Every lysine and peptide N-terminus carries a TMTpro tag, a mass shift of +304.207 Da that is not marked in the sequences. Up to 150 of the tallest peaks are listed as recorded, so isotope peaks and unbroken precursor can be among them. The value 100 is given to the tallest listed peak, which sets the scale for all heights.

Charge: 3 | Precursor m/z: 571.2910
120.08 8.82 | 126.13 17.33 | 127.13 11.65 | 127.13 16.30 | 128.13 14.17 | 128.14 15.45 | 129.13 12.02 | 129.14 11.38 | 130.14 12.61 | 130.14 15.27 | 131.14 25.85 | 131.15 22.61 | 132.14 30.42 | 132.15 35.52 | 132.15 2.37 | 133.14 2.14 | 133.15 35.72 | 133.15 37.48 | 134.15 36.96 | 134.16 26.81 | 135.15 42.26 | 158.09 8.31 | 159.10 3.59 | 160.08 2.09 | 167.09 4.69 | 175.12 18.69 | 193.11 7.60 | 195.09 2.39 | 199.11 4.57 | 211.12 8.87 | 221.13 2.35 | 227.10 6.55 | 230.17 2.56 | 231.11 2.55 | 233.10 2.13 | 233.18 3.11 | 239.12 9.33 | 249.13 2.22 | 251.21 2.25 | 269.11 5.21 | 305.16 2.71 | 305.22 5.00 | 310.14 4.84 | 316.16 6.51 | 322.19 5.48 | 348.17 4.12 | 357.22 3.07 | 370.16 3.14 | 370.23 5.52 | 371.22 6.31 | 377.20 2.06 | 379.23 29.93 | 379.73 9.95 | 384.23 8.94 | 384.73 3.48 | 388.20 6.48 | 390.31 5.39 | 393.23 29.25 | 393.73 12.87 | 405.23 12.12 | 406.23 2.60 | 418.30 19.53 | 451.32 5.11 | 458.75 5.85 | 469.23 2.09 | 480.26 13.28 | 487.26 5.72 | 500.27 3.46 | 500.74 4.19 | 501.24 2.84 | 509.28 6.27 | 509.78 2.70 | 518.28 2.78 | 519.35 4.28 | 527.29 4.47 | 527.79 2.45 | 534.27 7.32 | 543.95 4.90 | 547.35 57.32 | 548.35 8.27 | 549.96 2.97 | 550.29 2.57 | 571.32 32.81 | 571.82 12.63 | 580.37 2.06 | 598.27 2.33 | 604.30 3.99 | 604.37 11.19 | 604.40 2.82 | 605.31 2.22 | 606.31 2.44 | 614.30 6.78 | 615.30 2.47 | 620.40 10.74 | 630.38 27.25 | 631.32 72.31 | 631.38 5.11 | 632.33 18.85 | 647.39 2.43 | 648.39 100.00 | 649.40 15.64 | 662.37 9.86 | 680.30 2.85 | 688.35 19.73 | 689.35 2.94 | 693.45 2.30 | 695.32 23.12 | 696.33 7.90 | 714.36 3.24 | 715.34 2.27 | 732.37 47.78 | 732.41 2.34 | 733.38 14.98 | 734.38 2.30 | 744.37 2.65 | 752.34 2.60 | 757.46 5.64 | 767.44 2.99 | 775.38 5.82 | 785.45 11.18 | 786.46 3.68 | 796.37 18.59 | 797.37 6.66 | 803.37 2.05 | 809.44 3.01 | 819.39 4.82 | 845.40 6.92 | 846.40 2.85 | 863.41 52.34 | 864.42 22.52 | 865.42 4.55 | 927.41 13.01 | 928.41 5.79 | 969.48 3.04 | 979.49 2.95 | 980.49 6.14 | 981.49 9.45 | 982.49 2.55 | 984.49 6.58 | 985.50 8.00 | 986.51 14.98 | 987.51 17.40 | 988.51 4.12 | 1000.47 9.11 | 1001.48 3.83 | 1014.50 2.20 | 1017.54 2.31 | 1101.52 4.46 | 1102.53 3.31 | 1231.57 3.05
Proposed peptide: LETHMTPEM[Oxidation]FR
Estimated probability: 0.99
Mods: oxidation on M9
Monoisotopic mass: 1710.8394 Da
Precursor error: +6.9 ppm
Intensity explained: 76%
Bonds covered: 10 of 10
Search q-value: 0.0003
Protein: ATP-dependent RNA helicase A (Dhx9, O70133)
Location: 787-797
Protein's organism: Mus musculus
Observed mass: 1710.851 Da
Order not fixed by the main ion series: none
Ions assigned:
b3: 648.39
y5-CH4SO: 631.32
b2: 547.35
y7-CH4SO: 863.41
y6-CH4SO: 732.37
reporter ion: 135.15
reporter ion: 133.15
reporter ion: 134.15
reporter ion: 133.15
reporter ion: 132.15
reporter ion: 132.14
b4^2+: 393.23
b3-H2O: 630.38
reporter ion: 134.16
reporter ion: 131.14
y5: 695.32
reporter ion: 131.15
y7-CH4SO iso1: 864.42
b1: 418.30
y5-CH4SO iso1: 632.33
y1: 175.12
y6: 796.37
reporter ion: 126.13
reporter ion: 127.13
b3 iso1: 649.40
reporter ion: 128.14
reporter ion: 130.14
y6-CH4SO iso1: 733.38
reporter ion: 128.13
y7: 927.41
b4^2+ iso1: 393.73
reporter ion: 130.14
y3-CH4SO: 405.23
reporter ion: 129.13
reporter ion: 127.13
reporter ion: 129.14
b4: 785.45
a3: 620.40
TH internal: 239.12
y8-CH4SO: 1000.47
b4-H2O^2+: 384.23
TH-CO internal: 211.12
imm F: 120.08
y1-NH3: 158.09
b2 iso1: 548.35
y5 iso1: 696.33
y4-CH4SO: 534.27
y6 iso1: 797.37
PE internal: 227.10
y5-CH4SO^2+: 316.16
b6^2+: 509.28
b5^2+: 458.75
y7 iso1: 928.41
a4: 757.46
y2: 322.19
a1: 390.31
HM internal: 269.11
b3-H2O iso1: 631.38
intact tag: 305.22
TP internal: 199.11
y7-CH4SO iso2: 865.42
y9-CH4SO: 1101.52
a2: 519.35
y5^2+: 348.17
y8-CH4SO iso1: 1001.48
b4 iso1: 786.46
b4-H2O^2+ iso1: 384.73
b6-H2O^2+: 500.27
y9-CH4SO iso1: 1102.53
THM internal: 370.16
b4-H2O: 767.44
p-CH4SO^3+: 549.96
y2-NH3: 305.16
b6^2+ iso1: 509.78
y3-CH4SO iso1: 406.23
p-CH4SO^3+ iso1: 550.29
reporter ion: 132.15
y4: 598.27
b6: 1017.54
y6-CH4SO iso2: 734.38
reporter ion: 133.14
MT internal: 233.10
y3: 469.23

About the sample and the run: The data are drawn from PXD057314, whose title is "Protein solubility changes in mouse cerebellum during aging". This one is from Mus musculus. Digestion: trypsin. Instrument: Orbitrap Exploris 480, HCD.